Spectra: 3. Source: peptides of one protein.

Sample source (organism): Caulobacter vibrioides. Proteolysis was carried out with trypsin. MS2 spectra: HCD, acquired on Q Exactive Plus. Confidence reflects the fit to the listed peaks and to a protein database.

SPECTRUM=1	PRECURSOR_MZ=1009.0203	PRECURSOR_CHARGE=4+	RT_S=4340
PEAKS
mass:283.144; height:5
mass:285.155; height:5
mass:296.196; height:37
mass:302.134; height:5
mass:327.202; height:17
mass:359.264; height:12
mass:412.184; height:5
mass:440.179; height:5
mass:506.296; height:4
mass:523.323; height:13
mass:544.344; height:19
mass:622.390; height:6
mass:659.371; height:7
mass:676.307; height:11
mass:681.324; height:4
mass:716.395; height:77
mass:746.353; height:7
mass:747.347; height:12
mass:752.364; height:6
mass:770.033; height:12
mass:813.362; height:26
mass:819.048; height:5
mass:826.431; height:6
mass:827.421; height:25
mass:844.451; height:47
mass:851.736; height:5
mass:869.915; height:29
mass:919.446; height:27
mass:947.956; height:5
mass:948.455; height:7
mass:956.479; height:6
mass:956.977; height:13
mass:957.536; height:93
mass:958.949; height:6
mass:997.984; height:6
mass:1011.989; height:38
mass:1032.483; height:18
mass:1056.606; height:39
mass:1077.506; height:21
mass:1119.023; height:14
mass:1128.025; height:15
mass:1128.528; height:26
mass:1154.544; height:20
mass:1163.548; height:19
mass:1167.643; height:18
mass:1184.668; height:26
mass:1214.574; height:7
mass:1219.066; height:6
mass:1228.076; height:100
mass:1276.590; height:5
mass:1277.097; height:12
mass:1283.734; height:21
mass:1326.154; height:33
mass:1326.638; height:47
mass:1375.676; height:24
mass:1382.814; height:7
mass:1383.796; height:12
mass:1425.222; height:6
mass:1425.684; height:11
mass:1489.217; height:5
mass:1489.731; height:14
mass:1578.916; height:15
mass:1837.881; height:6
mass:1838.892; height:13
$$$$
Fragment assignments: 1228.08 is b21(2+), 957.54 is y9, 716.40 is y7, 844.45 is y8, 1056.61 is y10, 1011.99 is b17(2+), 296.20 is internal-PVV, 1326.15 is b23(2+), 869.92 is b14(2+), 919.45 is b15(2+), 1128.53 is b19(2+) 13C, 813.36 is b13(2+), 1184.67 is y11, 827.42 is y8-NH3, 1375.68 is b24(2+), 1283.73 is y12, 1077.51 is b18(2+), 1154.54 is b20-H2O(2+), 544.34 is y5, 1163.55 is b20(2+), 1167.64 is y11-NH3, 1032.48 is b8, 327.20 is internal-VVQ, 1128.03 is b19(2+), 1578.92 is y15, 1119.02 is b19-H2O(2+), 1489.73 is b26(2+) 13C, 523.32 is internal-PVVVQ, 1838.89 is b15 13C, 359.26 is y3, 747.35 is b6, 676.31 is b5, 659.37 is y6, 948.46 is b16(2+) 13C, 1382.81 is y13, 1425.22 is b25(2+), 1837.88 is b15, 622.39 is internal-PVVVQV, 1219.07 is b21-H2O(2+), 752.36 is b19(3+), 826.43 is y8-H2O, 819.05 is b21(3+), 1276.59 is b10, 440.18 is b3, 947.96 is b16(2+), 285.16 is internal-VGQ, 283.14 is a2, 412.18 is a3, 1489.22 is b26(2+), 302.13 is internal-TAE
What it could be:
#1 FYEVHAERPFYGELVGQMTAEPVVVQVLQGDNAVLK, probability 99%

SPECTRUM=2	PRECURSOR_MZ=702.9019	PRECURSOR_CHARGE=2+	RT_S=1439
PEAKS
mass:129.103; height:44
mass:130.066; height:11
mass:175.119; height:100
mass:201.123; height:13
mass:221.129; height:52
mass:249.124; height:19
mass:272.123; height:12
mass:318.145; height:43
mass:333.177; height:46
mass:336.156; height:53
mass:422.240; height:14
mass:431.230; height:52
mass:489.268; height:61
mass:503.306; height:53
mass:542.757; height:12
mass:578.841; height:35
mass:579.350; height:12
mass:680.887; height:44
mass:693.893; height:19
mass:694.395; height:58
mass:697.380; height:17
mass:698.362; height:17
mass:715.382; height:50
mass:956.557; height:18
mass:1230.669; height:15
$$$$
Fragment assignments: 175.12 is y1, 694.40 is prec-NH3(2+), 503.31 is y4, 336.16 is b3, 221.13 is a2, 431.23 is b4-H2O, 715.38 is y6, 318.15 is b3-H2O, 578.84 is y10(2+), 249.12 is b2, 693.89 is prec-H2O(2+), 956.56 is y8, 698.36 is y6-NH3, 697.38 is y6-H2O, 1230.67 is b11, 422.24 is y7(2+), 201.12 is internal-SI
What it could be:
#1 TFSIIKPDATRR, probability 99%

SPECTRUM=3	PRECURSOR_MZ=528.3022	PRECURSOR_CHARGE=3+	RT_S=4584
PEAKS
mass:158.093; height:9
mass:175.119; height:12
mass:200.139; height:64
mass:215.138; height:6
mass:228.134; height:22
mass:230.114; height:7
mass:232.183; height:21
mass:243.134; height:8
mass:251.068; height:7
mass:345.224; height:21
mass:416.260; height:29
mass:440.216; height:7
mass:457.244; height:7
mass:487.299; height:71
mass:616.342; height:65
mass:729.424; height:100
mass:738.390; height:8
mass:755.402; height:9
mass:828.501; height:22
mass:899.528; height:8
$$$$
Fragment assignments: 729.42 is y7, 487.30 is y5, 616.34 is y6, 200.14 is a2, 416.26 is y4, 828.50 is y8, 228.13 is b2, 345.22 is y3, 175.12 is y1, 158.09 is y1-NH3, 755.40 is b8, 243.13 is internal-IE, 899.53 is y9, 440.22 is b5-NH3, 457.24 is b5, 230.11 is internal-TGA, 215.14 is internal-LT
What it could be:
#1 NLTGAINAVIEAAGLR, probability 99%

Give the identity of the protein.
Nucleoside diphosphate kinase (ndk, B8GW43).

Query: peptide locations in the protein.
TFSIIKPDATRR (5-16), NLTGAINAVIEAAGLR (17-32), FYEVHAERPFYGELVGQMTAEPVVVQVLQGDNAVLK (49-84).

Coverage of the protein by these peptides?
Sequence coverage is 46% (64 of 139 residues).